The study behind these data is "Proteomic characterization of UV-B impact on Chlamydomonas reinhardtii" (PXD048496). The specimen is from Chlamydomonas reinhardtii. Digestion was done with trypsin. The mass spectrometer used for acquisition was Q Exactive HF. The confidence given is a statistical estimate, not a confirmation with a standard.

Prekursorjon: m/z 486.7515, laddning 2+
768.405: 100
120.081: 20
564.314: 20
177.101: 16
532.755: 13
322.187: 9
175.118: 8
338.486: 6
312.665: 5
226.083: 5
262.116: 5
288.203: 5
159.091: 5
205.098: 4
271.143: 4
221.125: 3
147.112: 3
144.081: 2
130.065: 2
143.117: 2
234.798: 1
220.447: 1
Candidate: GFGFIEFR
Assignment confidence: confident
Runners-up: none close
PTMs: none
Error: +2.0 ppm
Backbone bonds with an ion: 5 of 7
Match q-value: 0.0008
Precursor neutral mass: 971.488 Da
Residues the ladder does not order: G1-F2, I5-E6
Labelled peaks: immonium F at 120.081; y1 at 175.118; a2 at 177.101; b2 at 205.098; b3 at 262.116; y2 at 322.187; y4 at 564.314; y6 at 768.405